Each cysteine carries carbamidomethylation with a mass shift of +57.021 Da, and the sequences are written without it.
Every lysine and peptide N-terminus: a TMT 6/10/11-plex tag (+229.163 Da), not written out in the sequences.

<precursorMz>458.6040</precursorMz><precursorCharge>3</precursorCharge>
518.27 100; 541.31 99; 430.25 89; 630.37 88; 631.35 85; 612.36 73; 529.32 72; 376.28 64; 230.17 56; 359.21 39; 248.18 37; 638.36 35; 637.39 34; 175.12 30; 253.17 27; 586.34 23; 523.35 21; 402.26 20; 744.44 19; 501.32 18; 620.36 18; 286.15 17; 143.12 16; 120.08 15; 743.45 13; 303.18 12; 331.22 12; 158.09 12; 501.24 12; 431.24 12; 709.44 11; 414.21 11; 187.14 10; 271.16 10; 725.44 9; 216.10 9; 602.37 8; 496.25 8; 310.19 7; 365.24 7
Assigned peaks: 175.12 -> y1 | 303.18 -> y2 | 431.24 -> y3 | 518.27 -> y4 | 631.35 -> y5 | 744.44 -> y6 | 359.21 -> b1 | 430.25 -> b2 | 529.32 -> b3 | 630.37 -> b4 | 743.45 -> b5 | 158.09 -> y1-NH3 | 286.15 -> y2-NH3 | 414.21 -> y3-NH3 | 501.24 -> y4-NH3 | 612.36 -> b4-H2O | 725.44 -> b5-H2O | 331.22 -> a1 | 402.26 -> a2 | 501.32 -> a3 | 602.37 -> a4 | 216.10 -> int. SQ | 230.17 -> tag ion
First choice: EAVTILSQQR
Conf.: 99%
Theoretical neutral mass: 1372.7877 Da
Intensity explained: 65%
Bonds covered: 9 of 9
Order not shown by the fragments: none

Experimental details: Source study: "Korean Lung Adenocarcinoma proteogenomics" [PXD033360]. Sample source (organism): Homo sapiens. Sample details: material: lung tissue; clinical group: never-smoker lung adenocarcinoma without EGFR or ALK alteration; extract: tryptic peptides, high-pH reversed-phase fraction, global proteome; fraction: 20. Protease for the digest: trypsin. The mass spectrometer used was Q Exactive, with HCD as the fragmentation method.